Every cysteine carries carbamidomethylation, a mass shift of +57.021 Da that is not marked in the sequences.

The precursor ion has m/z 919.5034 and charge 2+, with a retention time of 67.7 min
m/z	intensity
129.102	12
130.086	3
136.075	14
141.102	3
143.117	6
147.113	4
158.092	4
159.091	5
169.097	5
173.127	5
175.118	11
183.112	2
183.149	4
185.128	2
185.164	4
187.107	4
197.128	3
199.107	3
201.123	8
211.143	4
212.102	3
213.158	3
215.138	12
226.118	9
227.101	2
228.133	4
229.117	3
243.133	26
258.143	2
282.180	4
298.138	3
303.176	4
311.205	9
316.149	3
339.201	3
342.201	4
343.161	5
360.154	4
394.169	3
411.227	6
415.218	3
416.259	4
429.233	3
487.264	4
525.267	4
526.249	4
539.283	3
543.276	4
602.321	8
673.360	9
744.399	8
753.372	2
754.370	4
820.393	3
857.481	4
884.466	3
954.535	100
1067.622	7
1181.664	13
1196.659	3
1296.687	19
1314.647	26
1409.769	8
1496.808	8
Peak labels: y1 +R at 175.118, y2 +Q at 303.176, y3 +I at 416.259, y5 +GE at 602.321, y6 +A at 673.360, y7 +A at 744.399, y8 +L at 857.481, y9 +P at 954.535, y10 +L at 1067.622, y11 +N at 1181.664, y12 +D at 1296.687, y13 +L at 1409.769, y14 +S at 1496.808, b2 +LE at 243.133, b3 +V at 342.201, b4 +S at 429.233, b8 at 884.466, y1-NH3 at 158.092, b4-H2O at 411.227, b7-H2O at 753.372, a2 at 215.138, internal-VS-H2O at 169.097, internal-SL-CO at 173.127, internal-SL-H2O at 183.112, internal-LP-CO at 183.149, internal-LA at 185.128, internal-VS at 187.107, internal-SL at 201.123, internal-LP at 211.143, internal-NL at 228.133, internal-EV at 229.117, internal-PLA at 282.180, internal-EVS-H2O at 298.138, internal-EVS at 316.149, internal-LDN at 343.161, internal-VSLD at 415.218, internal-PLAAGE at 539.283
First choice: LEVSLDNLPLAAGEIQR
Reliability: 99%
Modified residues: none | Formula: C80H136N22O27 | Error: -1.2 ppm | Bond coverage: 14 of 16 | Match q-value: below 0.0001 | From protein: t-SNARE coiled-coil homology domain-containing protein (PTTT1_LOCUS31219, A0A8J9T8U2) | Residues: 42-58 | Species: Phaeodactylum tricornutum

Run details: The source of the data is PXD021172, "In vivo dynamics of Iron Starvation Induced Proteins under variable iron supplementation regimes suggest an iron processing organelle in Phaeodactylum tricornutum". Sample source (organism): Phaeodactylum tricornutum. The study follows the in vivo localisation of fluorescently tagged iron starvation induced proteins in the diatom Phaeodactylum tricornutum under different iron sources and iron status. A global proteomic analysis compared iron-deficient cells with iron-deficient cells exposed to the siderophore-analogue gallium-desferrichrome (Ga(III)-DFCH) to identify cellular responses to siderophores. Sample details: material: cells. Digestion was done with trypsin. Mass spectrometer used: Q Exactive Plus.